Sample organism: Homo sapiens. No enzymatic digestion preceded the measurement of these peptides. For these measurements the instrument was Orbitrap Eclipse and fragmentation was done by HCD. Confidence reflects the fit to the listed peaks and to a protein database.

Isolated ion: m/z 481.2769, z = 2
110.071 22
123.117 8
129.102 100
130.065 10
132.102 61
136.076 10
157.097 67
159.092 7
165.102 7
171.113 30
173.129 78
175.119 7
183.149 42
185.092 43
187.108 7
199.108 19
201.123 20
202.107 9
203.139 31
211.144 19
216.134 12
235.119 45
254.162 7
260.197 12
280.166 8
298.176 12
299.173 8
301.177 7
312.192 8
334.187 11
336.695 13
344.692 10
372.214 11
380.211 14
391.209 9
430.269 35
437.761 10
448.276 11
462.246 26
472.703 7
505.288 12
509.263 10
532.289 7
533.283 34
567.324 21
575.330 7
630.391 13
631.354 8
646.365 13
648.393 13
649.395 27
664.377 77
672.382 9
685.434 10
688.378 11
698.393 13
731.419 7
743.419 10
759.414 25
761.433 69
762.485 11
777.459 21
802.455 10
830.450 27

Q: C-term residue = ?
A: Residue: leucine or isoleucine (L/I).

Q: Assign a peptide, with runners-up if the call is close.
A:
1) SPLPHVGAAL 99%

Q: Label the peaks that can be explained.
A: {"132.102": "y1", "203.139": "y2", "430.269": "y5", "567.324": "y6", "664.377": "y7", "777.459": "y8", "437.761": "y9^2", "185.092": "b2", "298.176": "b3", "532.289": "b5", "631.354": "b6", "688.378": "b7", "344.692": "b7^2", "759.414": "b8", "380.211": "b8^2", "830.450": "b9", "280.166": "b3-18", "157.097": "a2", "731.419": "a8", "802.455": "a9", "299.173": "int VGAA", "334.187": "int PHV", "391.209": "int PHVG", "462.246": "int PHVGA", "533.283": "int PHVGAA", "110.071": "imm. H"}